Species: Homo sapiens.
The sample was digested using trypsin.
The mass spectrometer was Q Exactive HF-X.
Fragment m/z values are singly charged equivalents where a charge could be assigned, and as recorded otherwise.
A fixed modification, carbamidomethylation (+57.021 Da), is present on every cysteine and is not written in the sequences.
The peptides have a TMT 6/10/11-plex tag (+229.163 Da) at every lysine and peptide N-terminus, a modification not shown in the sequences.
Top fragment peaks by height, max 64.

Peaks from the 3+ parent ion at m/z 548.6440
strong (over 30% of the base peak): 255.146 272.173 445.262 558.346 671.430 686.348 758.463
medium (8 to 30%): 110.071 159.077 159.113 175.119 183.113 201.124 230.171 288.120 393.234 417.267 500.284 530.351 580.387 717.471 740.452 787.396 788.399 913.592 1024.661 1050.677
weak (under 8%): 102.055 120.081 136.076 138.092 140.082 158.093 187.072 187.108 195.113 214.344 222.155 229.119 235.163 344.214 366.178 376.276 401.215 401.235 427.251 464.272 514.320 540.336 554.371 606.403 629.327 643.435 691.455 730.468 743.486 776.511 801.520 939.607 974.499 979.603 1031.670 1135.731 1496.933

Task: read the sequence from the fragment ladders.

The uncharged mass of the precursor at m/z 548.6440 (3+) is 1642.910 Da.

y ions read from the C-terminal end; the starting point is water plus a proton (19.018):
y1 175.119: +156.101 = R
y2 272.173: +97.054 = P
y3 401.215: +129.042 = E
y4 500.284: +99.069 = V
y5 629.327: +129.043 = E
y6 686.348: +57.021 = G
y7 787.396: +101.048 = T
Subtracting the last y ion from MH+: 856.52 = an unread stretch

Stepping through the b ions from the N-terminus, beginning from a proton (1.007):
b? 344.214: +343.207 = possibly N, or G + G, after taking off the terminal +229.16
b? 445.262: +101.048 = T
b? 558.346: +113.084 = L/I
b? 671.430: +113.084 = L/I
b? 758.463: +87.033 = S

b 758.463 plus y 787.396 differs from the neutral mass plus two protons by 99.07 = V

Combined: <343.207>TLLSVTGEVEPR. These steps give only the mass of each gap. L = Leu or Ile.

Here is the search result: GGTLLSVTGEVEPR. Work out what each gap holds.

343.207 Da is [+229.1629]-GG, whose residues add up to 343.206.
The peptide's calculated mass is 1642.909 Da.

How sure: confident
Interpreted peaks:
mz,ion
175.12,y1
272.17,y2
401.22,y3
500.28,y4
629.33,y5
686.35,y6
787.40,y7
344.21,b2
445.26,b3
558.35,b4
671.43,b5
758.46,b6
158.09,y1-17
255.15,y2-17
427.25,b3-18
540.34,b4-18
740.45,b6-18
417.27,a3
530.35,a4
643.44,a5
730.47,a6
159.08,int(GT)
159.11,int(SV-28)
183.11,int(LS-18)
187.07,int(GE)
187.11,int(SV)
201.12,int(LS)
229.12,int(EV)
288.12,int(TGE)
102.06,imm. E
230.17,tag ion